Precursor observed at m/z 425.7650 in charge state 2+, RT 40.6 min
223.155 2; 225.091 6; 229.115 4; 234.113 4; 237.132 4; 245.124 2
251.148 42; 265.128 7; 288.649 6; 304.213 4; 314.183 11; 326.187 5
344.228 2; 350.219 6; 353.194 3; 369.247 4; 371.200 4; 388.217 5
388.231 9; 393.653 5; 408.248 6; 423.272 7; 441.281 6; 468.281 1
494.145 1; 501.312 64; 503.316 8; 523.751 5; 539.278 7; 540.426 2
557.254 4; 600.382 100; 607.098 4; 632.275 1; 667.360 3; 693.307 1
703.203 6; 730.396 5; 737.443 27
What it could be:
1) LHVLGVGR	95%
Modified residues: none | Chemical formula: C38H67N13O9 | Precursor mass error: -3.6 ppm | Cleavages seen: 4 of 7 | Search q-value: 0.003 | Protein: GNAT-family holdfast biogenesis protein HfsK (hfsK, A0A0H3CE47) | Position in protein: 105-112 | Taxon: Caulobacter vibrioides | Neutral mass: 849.515 Da | Termini: one end was not made by the enzyme
Fragment ions:
600.382 → y6+
501.312 → y5+
251.148 → b2+
737.443 → y7+
314.183 → y3-NH3+
388.231 → y4+
350.219 → b3+
371.200 → y4-NH3+
237.132 → internal HV
369.247 → internal VLGV
223.155 → a2+

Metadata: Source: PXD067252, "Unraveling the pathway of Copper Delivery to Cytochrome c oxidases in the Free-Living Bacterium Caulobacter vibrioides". Origin (species): Caulobacter vibrioides NA1000. Washed cell pellets lysed by pressure disruption with 0.01% SDS; FASP with DTT/iodoacetamide and overnight trypsin digestion; nanoElute C18 25 cm nano-LC coupled to timsTOF Pro, DDA-PASEF, Mascot search. Sample details: strain: NA1000; material: whole cells. Digestion enzyme: trypsin. Tandem mass spectra were obtained on timsTOF Pro.